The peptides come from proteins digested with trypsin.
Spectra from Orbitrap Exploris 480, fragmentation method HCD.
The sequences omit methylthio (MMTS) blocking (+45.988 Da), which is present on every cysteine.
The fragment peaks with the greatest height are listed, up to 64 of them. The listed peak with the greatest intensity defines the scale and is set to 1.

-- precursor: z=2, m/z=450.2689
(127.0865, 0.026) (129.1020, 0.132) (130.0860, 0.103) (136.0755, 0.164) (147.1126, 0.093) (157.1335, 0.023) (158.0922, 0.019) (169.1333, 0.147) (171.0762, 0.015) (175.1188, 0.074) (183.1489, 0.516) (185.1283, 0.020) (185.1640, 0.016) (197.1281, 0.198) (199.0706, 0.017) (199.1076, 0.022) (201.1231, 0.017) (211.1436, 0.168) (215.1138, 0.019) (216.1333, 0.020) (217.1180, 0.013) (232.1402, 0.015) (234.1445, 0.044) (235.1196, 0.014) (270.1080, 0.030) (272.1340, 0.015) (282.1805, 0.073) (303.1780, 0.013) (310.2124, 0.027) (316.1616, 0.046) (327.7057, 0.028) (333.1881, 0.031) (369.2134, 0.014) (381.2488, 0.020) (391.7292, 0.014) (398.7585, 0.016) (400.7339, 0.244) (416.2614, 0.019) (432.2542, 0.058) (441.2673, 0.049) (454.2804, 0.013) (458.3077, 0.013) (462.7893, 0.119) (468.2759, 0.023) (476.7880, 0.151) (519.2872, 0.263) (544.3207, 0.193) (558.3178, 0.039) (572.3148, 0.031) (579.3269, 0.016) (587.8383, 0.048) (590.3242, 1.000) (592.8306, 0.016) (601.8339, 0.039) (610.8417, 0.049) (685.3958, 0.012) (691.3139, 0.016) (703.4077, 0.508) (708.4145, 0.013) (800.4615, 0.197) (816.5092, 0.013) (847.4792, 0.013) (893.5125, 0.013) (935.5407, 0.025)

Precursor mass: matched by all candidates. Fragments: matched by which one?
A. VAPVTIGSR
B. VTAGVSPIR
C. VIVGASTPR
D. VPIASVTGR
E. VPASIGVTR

D, VPIASVTGR. The b and y ion matches total 5 for A, 4 for B, 3 for C, 13 for D and 7 for E.

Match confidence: 99%
Fragment ions: int(IA-CO) 157.13 | y1-NH3 158.09 | a2 169.13 | y1 175.12 | int(PI-CO) 183.15 | int(IA) 185.13 | b2 197.13 | int(VT) 201.12 | int(PI) 211.14 | y2-NH3 215.11 | y2 232.14 | int(PIA) 282.18 | b3 310.21 | y3-NH3 316.16 | y3 333.19 | int(PIAS) 369.21 | b4 381.25 | y8-H2O^2+ 391.73 | y8^2+ 400.73 | y4 432.25 | precursor-H2O^2+ 441.27 | b5 468.28 | y5 519.29 | y6-H2O 572.31 | y6 590.32 | y7-H2O 685.40 | y7 703.41 | y8 800.46